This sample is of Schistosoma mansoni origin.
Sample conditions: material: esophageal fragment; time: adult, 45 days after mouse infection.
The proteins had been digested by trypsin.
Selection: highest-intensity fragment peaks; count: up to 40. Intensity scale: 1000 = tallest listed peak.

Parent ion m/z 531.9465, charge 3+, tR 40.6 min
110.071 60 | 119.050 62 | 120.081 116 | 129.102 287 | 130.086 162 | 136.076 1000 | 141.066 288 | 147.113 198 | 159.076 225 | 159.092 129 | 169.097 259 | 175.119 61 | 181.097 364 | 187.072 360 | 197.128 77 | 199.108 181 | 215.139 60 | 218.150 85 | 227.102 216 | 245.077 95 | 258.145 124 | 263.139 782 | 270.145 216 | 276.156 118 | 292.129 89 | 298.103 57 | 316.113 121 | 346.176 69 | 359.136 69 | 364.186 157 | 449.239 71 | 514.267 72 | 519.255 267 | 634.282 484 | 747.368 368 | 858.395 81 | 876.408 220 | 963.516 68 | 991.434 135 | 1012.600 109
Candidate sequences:
1. YQPEIDKM(ox)IELAK 0.90
PTMs: oxidation on M8
Chemical formula: C71H116N16O23S
Calculated monoisotopic mass: 1592.8120 Da
Precursor error: +3.6 ppm
Intensity explained: 25%
Cleavages seen: 4 of 12
Protein match: Reticulon-like protein (A0A3Q0KD50)
Protein's organism: Schistosoma mansoni
Order not fixed by the main ion series: Y1-Q2, P3-I5, D6-L11
Assignments: 147.11 y1; 218.15 y2; 963.52 y8; 292.13 b2; 129.10 y1-H2O; 130.09 y1-NH3; 1012.60 y9-CH4SO; 136.08 imm. Y